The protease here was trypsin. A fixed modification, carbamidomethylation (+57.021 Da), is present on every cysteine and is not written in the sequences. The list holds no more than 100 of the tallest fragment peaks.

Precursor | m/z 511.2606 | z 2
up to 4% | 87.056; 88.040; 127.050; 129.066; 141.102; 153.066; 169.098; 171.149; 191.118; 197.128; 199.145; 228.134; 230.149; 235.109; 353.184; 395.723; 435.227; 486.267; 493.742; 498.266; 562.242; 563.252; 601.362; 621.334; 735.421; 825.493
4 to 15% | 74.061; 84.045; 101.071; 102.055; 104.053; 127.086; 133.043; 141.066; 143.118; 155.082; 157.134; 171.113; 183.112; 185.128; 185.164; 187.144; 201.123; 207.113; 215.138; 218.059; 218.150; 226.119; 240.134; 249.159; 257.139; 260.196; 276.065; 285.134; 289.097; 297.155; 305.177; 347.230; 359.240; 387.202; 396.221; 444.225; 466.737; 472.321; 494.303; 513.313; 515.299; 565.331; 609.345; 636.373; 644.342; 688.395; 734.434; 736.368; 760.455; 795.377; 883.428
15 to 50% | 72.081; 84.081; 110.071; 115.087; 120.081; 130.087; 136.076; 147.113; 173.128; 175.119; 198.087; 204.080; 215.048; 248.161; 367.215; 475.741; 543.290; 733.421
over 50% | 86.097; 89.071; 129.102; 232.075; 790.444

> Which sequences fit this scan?
ACGPAAFVTK (almost certain, 99%)

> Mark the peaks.
  72.08 imm. V
  74.06 imm. T
  84.08 imm. K-NH3
  120.08 imm. F
  129.10 y1-H2O
  130.09 y1-NH3
  133.04 imm. C(cam)
  147.11 y1
  204.08 a2
  226.12 int. GPA
  230.15 y2-H2O
  232.08 b2
  240.13 int. PAA
  248.16 y2
  289.10 b3
  297.16 int. GPAA
  347.23 y3
  367.22 y7^2+
  387.20 int. PAAF
  395.72 y8^2+
  466.74 y9-H2O^2+
  475.74 y9^2+
  486.27 int. PAAFV
  494.30 y4
  565.33 y5
  636.37 y6
  733.42 y7
  790.44 y8

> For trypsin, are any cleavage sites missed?
There are none.

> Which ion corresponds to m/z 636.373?
m/z 636.373 is due to y6, that is, the last 6 residues (AAFVTK), charge 1+.